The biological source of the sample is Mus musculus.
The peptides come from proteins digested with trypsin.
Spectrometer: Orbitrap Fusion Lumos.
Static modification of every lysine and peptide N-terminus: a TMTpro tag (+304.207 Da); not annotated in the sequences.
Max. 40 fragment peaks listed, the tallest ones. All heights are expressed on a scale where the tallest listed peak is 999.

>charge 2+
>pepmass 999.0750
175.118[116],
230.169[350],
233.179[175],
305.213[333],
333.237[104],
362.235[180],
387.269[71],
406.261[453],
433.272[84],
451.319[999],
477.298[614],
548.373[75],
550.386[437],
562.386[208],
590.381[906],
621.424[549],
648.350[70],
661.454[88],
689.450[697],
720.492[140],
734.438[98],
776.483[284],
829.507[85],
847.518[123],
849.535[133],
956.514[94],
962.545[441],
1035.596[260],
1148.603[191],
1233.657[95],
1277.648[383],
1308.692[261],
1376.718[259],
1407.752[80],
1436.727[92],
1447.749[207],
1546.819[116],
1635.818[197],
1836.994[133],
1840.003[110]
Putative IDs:
* TALVSADGEEVAVK | 99%
Modifications: only the fixed ones | Formula: C75[13C]14H151N17[15N]4O29 | Monoisotopic mass: 1996.1338 Da | Mass error: +0.8 ppm | Matched intensity: 80% | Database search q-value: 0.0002 | From protein: Lamin-B2 (Lmnb2, P21619) | Taxon: Mus musculus | Precursor neutral mass: 1996.135 Da
Annotation: 305.213 (whole tag), 406.261 (b1), 451.319 (y1), 477.298 (b2), 550.386 (y2), 562.386 (a3), 590.381 (b3), 621.424 (y3), 661.454 (a4), 689.450 (b4), 720.492 (y4), 776.483 (b5), 829.507 (b6-H2O), 847.518 (b6), 849.535 (y5), 962.545 (b7), 1035.596 (y7), 1148.603 (b9), 1277.648 (b10), 1308.692 (y10), 1376.718 (b11), 1407.752 (y11), 1447.749 (b12), 1546.819 (b13)